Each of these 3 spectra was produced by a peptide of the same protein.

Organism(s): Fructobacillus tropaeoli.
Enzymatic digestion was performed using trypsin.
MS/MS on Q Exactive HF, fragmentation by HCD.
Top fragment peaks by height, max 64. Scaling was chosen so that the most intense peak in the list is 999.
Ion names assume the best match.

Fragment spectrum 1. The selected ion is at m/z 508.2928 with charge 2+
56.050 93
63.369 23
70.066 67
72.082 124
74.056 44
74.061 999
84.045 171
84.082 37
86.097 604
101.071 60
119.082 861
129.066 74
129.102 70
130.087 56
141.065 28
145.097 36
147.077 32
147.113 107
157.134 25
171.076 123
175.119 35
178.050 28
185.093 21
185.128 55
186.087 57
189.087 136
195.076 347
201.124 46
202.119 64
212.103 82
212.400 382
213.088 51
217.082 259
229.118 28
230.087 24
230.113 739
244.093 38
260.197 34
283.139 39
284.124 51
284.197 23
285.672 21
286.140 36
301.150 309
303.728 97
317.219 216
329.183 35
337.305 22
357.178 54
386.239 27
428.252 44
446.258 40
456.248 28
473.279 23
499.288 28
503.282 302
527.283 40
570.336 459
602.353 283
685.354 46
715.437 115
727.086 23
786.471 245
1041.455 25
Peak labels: 147.11 is y1+ +K | 260.20 is y2+ +L | 317.22 is y3+ +G | 446.26 is y4+ +E | 503.28 is y5+ +G | 602.35 is y6+ +V | 715.44 is y7+ +I | 786.47 is y8+ +A | 230.11 is b2+ +TQ | 301.15 is b3+ +A | 129.10 is y1-H2O+ | 130.09 is y1-NH3+ | 428.25 is y4-H2O+ | 212.10 is b2-H2O+ | 213.09 is b2-NH3+ | 283.14 is b3-H2O+ | 284.12 is b3-NH3+ | 74.06 is a1+ | 202.12 is a2+ | 499.29 is p-H2O++ | 157.13 is internal AI-CO | 185.13 is internal AI | 244.09 is internal GEG | 284.20 is internal AIV | 286.14 is internal VGE | 357.18 is internal GEGL | 72.08 is imm. V | 84.05 is imm. E-H2O | 84.08 is imm. K-NH3 | 86.10 is imm. L/I | 101.07 is imm. Q
Peptide call: TQAIVGEGLK (confident)

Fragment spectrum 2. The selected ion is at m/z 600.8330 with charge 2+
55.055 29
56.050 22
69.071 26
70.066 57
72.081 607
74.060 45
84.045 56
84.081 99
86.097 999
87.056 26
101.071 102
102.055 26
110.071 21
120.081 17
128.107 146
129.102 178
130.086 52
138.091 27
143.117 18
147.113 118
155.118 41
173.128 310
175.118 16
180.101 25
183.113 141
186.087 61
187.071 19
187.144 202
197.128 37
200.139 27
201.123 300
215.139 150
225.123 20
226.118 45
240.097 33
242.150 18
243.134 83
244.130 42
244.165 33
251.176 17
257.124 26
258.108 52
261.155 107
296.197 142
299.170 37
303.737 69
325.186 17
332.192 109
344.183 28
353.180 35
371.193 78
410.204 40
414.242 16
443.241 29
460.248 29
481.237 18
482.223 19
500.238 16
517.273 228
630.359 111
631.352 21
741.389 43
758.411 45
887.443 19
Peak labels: 147.11 is y1+ +K | 261.16 is y2+ +N | 332.19 is y3+ +A | 460.25 is y4+ +Q | 517.27 is y5+ +G | 630.36 is y6+ +L | 758.41 is y7+ +Q | 887.44 is y8+ +E | 201.12 is b2+ +VT | 129.10 is y1-H2O+ | 130.09 is y1-NH3+ | 244.13 is y2-NH3+ | 500.24 is y5-NH3+ | 741.39 is y7-NH3+ | 371.19 is y7-NH3++ | 183.11 is b2-H2O+ | 296.20 is b3-H2O+ | 173.13 is a2+ | 186.09 is internal GQ | 187.14 is internal TI-CO | 197.13 is internal TI-H2O | 215.14 is internal TI | 225.12 is internal IE-H2O | 240.10 is internal EQ-H2O | 242.15 is internal QL | 243.13 is internal IE | 257.12 is internal GQA | 258.11 is internal EQ | 299.17 is internal QLG | 344.18 is internal TIE | 72.08 is imm. V | 74.06 is imm. T | 84.05 is imm. E-H2O | 84.08 is imm. K-NH3 | 86.10 is imm. L/I | 87.06 is imm. N | 101.07 is imm. Q | 102.06 is imm. E
Peptide call: VTIEQLGQANK (confident)

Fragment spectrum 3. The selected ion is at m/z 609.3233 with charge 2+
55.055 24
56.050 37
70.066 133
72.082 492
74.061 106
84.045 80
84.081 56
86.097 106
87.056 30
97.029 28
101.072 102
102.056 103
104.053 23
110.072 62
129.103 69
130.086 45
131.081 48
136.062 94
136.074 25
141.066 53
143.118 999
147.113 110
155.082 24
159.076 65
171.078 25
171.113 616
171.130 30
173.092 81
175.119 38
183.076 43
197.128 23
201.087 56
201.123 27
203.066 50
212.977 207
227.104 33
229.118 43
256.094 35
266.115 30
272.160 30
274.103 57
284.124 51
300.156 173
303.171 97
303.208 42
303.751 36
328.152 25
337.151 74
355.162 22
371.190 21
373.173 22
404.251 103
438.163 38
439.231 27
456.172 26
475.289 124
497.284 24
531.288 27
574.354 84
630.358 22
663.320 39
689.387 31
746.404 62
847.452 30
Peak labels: 147.11 is y1+ +K | 303.21 is y3+ +GV | 404.25 is y4+ +T | 475.29 is y5+ +A | 574.35 is y6+ +V | 689.39 is y7+ +D | 746.40 is y8+ +G | 847.45 is y9+ +T | 171.11 is b2+ +AV | 300.16 is b3+ +E | 371.19 is b4+ +A | 129.10 is y1-H2O+ | 130.09 is y1-NH3+ | 143.12 is a2+ | 272.16 is a3+ | 131.08 is internal TG-CO | 141.07 is internal TG-H2O | 155.08 is internal AT-H2O | 159.08 is internal TG | 173.09 is internal AT | 183.08 is internal EA-H2O | 201.09 is internal EA | 201.12 is internal VE-CO | 229.12 is internal VE | 256.09 is internal TGD-H2O | 274.10 is internal TGD | 373.17 is internal TGDV | 72.08 is imm. V | 74.06 is imm. T | 84.05 is imm. E-H2O | 84.08 is imm. K-NH3 | 102.06 is imm. E
Peptide call: AVEATGDVATGVK (confident)

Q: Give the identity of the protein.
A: Chaperonin GroEL (groEL, A0A3F3GZF0).

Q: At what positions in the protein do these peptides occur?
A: TQAIVGEGLK (95-104), VTIEQLGQANK (310-320), AVEATGDVATGVK (426-438).

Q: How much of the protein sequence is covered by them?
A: They cover 34 of 540 residues (6%).